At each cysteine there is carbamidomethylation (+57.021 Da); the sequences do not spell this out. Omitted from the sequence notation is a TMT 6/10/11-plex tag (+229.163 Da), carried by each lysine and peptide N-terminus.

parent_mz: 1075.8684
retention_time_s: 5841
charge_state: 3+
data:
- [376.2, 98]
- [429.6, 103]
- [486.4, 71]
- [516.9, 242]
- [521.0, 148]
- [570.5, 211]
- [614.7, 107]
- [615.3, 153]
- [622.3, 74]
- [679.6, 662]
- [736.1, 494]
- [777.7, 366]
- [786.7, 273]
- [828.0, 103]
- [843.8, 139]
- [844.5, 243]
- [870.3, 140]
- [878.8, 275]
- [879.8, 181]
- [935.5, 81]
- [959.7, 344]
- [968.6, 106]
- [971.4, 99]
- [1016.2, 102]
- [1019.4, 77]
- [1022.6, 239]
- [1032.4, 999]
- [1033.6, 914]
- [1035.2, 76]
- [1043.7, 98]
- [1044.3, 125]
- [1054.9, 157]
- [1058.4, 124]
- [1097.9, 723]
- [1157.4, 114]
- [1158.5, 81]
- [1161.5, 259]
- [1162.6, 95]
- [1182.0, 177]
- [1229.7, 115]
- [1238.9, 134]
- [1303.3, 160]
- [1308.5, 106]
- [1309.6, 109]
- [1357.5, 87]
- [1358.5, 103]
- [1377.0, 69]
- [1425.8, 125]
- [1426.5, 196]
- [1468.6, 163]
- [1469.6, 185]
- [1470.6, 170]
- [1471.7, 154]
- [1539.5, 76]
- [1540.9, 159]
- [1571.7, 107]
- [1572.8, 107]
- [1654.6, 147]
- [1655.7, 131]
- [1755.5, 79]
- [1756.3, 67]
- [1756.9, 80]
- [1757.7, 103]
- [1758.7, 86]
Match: AYHEQLSVAEITN[Deamidated]ACFEPANQM[Oxidation]VK
Conf.: 80%
Competing matches: none close
Fragment ions: 376.2 (y1), 622.3 (y3), 935.5 (y6), 1032.4 (y7), 516.9 (y7++), 1161.5 (y8), 1308.5 (y9), 1468.6 (y10), 1539.5 (y11), 1654.6 (y12), 828.0 (y12++), 1755.5 (y13), 878.8 (y13++), 1035.2 (y16++), 429.6 (b5++), 971.4 (b6), 486.4 (b6++), 1058.4 (b7), 1157.4 (b8), 614.7 (b9++), 1357.5 (b10), 679.6 (b10++), 736.1 (b11++), 1571.7 (b12), 786.7 (b12++), 843.8 (b13++), 1757.7 (b14), 959.7 (b15++), 1097.9 (b17++), 1182.0 (b19++), 1238.9 (b20++), 1425.8 (b23++), 1229.7 (b20-H2O++), 777.7 (b12-H2O++ or b12-NH3++), 1158.5 (b8 iso1), 1162.6 (y8 iso1), 1309.6 (y9 iso1), 1469.6 (y10 iso1), 1572.8 (b12 iso1), 1655.7 (y12 iso1), 1758.7 (b14 iso1)

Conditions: This one is from Mus musculus. Conditions of this sample: strain: C57BL/6J background; material: hippocampus; time: postnatal day 20; extract: total proteome (phospho-enrichment flow-through), high-pH reversed-phase fraction; tmt mix: 5 control and 5 Ndr1/2 double knockout hippocampi; fraction: high-pH fraction 4. For digestion, trypsin was used. Fragmentation by CID; spectra measured on Orbitrap Eclipse. Fragment masses are of low resolution, good to about 0.5 m/z.